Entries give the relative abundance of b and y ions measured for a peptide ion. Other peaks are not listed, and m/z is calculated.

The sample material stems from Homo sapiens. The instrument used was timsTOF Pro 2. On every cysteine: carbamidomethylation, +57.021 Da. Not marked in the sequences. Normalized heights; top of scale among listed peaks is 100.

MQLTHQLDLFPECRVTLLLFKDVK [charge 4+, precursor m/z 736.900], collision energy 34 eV
260.106 21 b2
361.208 32 y3
370.181 33 b6++
373.190 19 b3
474.238 27 b4
484.237 74 b8++
489.303 18 y4
540.779 56 b9++
611.297 21 b5
614.313 17 b10++
636.372 30 y5
727.361 40 b12++
739.356 22 b6
746.439 30 y12++
749.456 9 y6
810.961 21 y13++
852.440 21 b7
859.487 100 y14++
862.540 12 y7
885.427 2 b14++
933.021 22 y15++
967.467 19 b8
975.624 12 y8
985.485 28 b16++
989.563 26 y16++
1042.027 18 b17++
1047.077 21 y17++
1076.671 14 y9
1080.551 18 b9
1098.569 30 b18++
1103.619 21 y18++
1155.111 24 b19++
1167.648 15 y19++
1227.619 13 b10
1228.645 3 b20++

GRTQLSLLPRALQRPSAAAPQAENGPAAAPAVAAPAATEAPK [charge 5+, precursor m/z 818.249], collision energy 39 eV
392.714 52 y8++
597.330 77 y13++
597.359 50 b11++
616.330 100 y6
632.848 74 y14++
643.352 85 b6
703.886 12 y16++
784.420 96 y8
855.457 19 y9
926.494 38 y10
994.579 13 b19++
1025.563 36 y11
1096.600 32 y12
1193.652 47 y13
1264.690 26 y14
1341.233 5 b26++

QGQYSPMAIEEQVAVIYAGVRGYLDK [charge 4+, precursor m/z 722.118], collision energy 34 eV
262.140 36 y2
314.146 38 b3
477.209 9 b4
489.772 45 y9++
564.241 74 b5
571.304 59 y10++
595.309 31 y5
627.846 57 y11++
661.294 68 b6
677.380 100 y12++
712.898 98 y13++
751.410 45 y6
762.433 37 y14++
792.334 67 b7
826.462 58 y15++
850.478 40 y7
863.372 46 b8
890.983 25 y16++
907.500 19 y8
955.505 38 y17++
976.456 33 b9
978.537 19 y9
1012.047 20 y18++
1047.565 27 y19++
1105.498 22 b10
1141.600 68 y10
1161.612 20 y21++
1234.541 10 b11
1254.684 29 y11
1353.753 22 y12
1362.599 12 b12
1424.790 13 y13
1523.858 16 y14

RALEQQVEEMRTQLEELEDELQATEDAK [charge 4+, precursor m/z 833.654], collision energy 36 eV
218.150 32 y2
299.669 74 b5++
333.177 39 y3
381.685 93 y7++
413.233 53 b7++
438.227 44 y8++
462.219 37 y4
477.754 57 b8++
502.748 66 y9++
560.262 58 y10++
563.267 12 y5
598.331 26 b5
624.783 50 y11++
634.304 89 y6
681.325 65 y12++
726.389 28 b6
745.846 52 y13++
762.363 41 y7
800.399 89 b13++
810.368 52 y14++
856.941 60 b14++
875.447 100 y8
921.462 67 b15++
954.500 65 b8
985.984 45 b16++
1004.490 32 y9
1042.526 81 b17++
1083.543 31 b9
1107.047 51 b18++
1119.516 27 y10
1164.560 58 b19++
1229.082 55 b20++
1248.559 12 y11
1285.624 34 b21++
1349.653 36 b22++
1361.643 14 y12

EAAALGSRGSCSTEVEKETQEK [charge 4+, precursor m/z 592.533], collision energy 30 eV
343.161 27 b4
381.703 49 y6++
446.225 51 y7++
495.759 77 y8++
505.262 32 y4
610.804 39 y10++
634.304 36 y5
654.320 51 y11++
762.399 36 y6
891.442 60 y7
927.929 36 y16++
956.439 100 y17++
982.455 40 b19++
990.510 11 y8

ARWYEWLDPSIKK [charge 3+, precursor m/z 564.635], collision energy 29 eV
275.208 4 y2
286.692 23 y5++
344.205 16 y6++
388.292 10 y3
414.225 9 b3
446.709 15 b6++
475.324 17 y4
493.787 15 y8++
503.251 13 b7++
560.764 11 b8++
572.377 44 y5
577.288 17 b4
639.840 13 y10++
687.404 100 y6
706.331 84 b5
709.349 5 b11++
732.880 9 y11++
800.488 17 y7
892.410 31 b6
986.567 6 y8
1005.494 7 b7
1115.609 7 y9
1120.521 11 b8
1417.690 12 b11

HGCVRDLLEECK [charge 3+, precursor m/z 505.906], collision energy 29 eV
305.648 59 b5++
307.143 47 y2
363.161 70 b6++
419.703 49 b7++
436.186 47 y3
454.187 27 b4
476.245 62 b8++
531.766 76 y8++
540.766 98 b9++
565.229 4 y4
605.288 36 b10++
661.316 58 y10++
685.303 25 b11++
689.826 100 y11++
725.315 35 b6
791.397 28 y6
906.424 28 y7
1080.526 22 b9
1209.568 29 b10

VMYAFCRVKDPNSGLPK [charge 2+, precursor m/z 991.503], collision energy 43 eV
712.399 37 y7
827.426 100 y8
1155.580 24 b9
1270.607 39 b10
1568.735 83 b13

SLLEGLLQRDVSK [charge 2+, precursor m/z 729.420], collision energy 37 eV
234.145 72 y2
314.207 75 b3
333.213 67 y3
443.250 27 b4
500.271 95 b5
604.341 40 y5
726.440 49 b7
732.400 44 y6
845.484 42 y7
958.568 8 y8
1015.589 100 y9
1125.626 72 b10
1144.632 45 y10
1224.695 46 b11
1257.716 53 y11
1311.727 71 b12

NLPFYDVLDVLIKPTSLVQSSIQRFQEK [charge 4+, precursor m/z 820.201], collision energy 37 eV
276.155 46 y2
325.187 26 b3
765.932 25 b13++
775.420 26 y13++
874.471 31 y15++
938.518 39 y16++
948.526 100 y7
962.498 31 b8
995.060 53 y17++
1014.574 44 b18++
1051.602 51 y18++
1122.590 29 y9
1158.650 39 y20++
1215.192 32 y21++
1250.649 39 y10
1322.239 33 y23++
1349.717 19 y11

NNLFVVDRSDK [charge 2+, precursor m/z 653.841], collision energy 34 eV
229.093 66 b2
342.177 99 b3
505.273 100 y4
719.368 33 y6
818.437 36 y7
965.505 64 y8
1045.542 63 b9
1078.589 9 y9
1160.569 78 b10

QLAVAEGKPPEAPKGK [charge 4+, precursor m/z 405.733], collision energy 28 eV
242.150 43 b2
332.229 10 y3
363.711 55 y7++
412.237 67 y8++
412.255 22 b4
429.282 52 y4
500.319 32 y5
560.803 23 b11++
604.835 22 y12++
629.362 23 y6
726.414 100 y7
823.467 57 y8
951.562 31 y9
1008.584 25 y10

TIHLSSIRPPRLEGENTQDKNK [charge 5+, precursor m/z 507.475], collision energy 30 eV
261.156 50 y2
352.198 55 b3
367.196 64 y6++
465.282 43 b4
503.296 71 b9++
504.278 100 y4
517.249 23 y9++
552.314 39 b5
632.336 37 y5
733.384 24 y6
779.447 43 b14++
813.416 43 y14++
843.968 54 b15++
900.989 45 b16++

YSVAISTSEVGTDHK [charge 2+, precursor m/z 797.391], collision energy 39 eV
251.103 45 b2
284.172 51 y2
350.171 12 b3
399.199 29 y3
421.208 100 b4
500.246 47 y4
534.292 8 b5
557.268 87 y5
621.324 26 b6
656.336 60 y6
785.379 26 y7
872.411 36 y8
938.447 59 b9
973.458 75 y9
1060.491 51 y10
1173.575 37 y11
1244.612 40 y12
1310.611 45 b13